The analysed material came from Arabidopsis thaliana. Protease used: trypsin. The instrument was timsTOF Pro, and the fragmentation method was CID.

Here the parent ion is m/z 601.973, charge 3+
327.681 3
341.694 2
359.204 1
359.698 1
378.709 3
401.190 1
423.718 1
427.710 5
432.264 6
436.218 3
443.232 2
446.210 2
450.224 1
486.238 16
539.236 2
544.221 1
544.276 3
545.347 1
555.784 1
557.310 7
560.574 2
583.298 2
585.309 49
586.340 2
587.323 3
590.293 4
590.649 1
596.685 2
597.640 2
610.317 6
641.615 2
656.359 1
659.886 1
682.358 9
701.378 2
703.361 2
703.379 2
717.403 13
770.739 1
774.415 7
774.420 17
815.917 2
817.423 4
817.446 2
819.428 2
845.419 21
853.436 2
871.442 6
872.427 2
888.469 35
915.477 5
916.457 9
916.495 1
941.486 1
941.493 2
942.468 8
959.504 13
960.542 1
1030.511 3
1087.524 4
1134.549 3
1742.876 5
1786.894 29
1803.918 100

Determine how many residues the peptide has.
Length: 16 residues.

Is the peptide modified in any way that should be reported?
Yes, it has deamidation on N11.

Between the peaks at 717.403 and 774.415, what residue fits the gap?
Gap of 57.012 observed, consistent with residue mass 57.021 for glycine (G).

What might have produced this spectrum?
AREEVPYANGN(+0.98)GLKER [good]

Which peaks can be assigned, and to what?
p at 1803.918, b5 at 585.309, y8 at 888.469, b7 at 845.419, b4 at 486.238, y9 at 959.504, y6 at 717.403, b6 at 682.358, b8 at 916.457, y9-17 at 942.468, a5 at 557.310, y7 at 774.415, y3 at 432.264, y8-17 at 871.442, y11(2+) at 610.317, b10 at 1087.524, y7-18(2+) at 378.709, y8-17(2+) at 436.218, b10(2+) at 544.276, b9 at 1030.511, internal-PYAN at 446.210, y6(2+) at 359.204, b8-17(2+) at 450.224, y4 at 545.347, y9-18 at 941.486

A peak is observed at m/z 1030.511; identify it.
It is b9 at m/z 1030.511: the first 9 residues (AREEVPYAN), charge 1+.

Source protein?
Serine/arginine-rich splicing factor RSZ22 (RSZ22, O81126), residues 180 to 195.

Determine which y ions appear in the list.
y3, y4, y6, y7, y8, y9 and y11.

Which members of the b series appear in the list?
b4, b5, b6, b7, b8, b9 and b10.